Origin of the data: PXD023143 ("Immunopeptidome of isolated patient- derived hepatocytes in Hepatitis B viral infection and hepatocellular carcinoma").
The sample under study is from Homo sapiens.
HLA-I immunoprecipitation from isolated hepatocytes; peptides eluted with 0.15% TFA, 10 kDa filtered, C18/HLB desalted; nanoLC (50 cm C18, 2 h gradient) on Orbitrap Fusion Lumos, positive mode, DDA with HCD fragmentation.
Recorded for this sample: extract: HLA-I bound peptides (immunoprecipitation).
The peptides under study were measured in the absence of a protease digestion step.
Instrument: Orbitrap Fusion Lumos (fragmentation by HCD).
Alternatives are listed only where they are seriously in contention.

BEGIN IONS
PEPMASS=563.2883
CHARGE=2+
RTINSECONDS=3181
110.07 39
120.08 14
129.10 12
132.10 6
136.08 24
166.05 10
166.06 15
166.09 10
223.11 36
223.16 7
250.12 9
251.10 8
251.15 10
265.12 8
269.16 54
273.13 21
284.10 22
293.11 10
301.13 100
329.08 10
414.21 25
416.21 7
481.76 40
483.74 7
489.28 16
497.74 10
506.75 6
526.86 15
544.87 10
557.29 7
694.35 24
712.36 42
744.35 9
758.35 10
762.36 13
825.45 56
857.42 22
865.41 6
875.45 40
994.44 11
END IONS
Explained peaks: 132.10 [y1+ +L], 269.16 [y2+ +H], 712.36 [y6+], 825.45 [y7+ +I], 481.76 [y8++ +H], 301.13 [b2+ +YH], 414.21 [b3+ +I], 758.35 [b6+ +TDQ], 857.42 [b7+ +V], 497.74 [b8++ +H], 251.15 [y2-H2O+], 694.35 [y6-H2O+], 273.13 [a2+], 110.07 [H immonium], 136.08 [Y immonium]
Interpretation: YHITDQVHL - 0.99
PTMs: none
Chemical formula: C51H76N14O15
Mass error: +0.5 ppm
Bonds covered: 6 of 8
Protein match: N-acetyllactosaminide beta-1,3-N-acetylglucosaminyltransferase 2 (B3GNT2, Q9NY97)
Position in protein: 320-328
Species: Homo sapiens
Precursor neutral mass: 1124.562 Da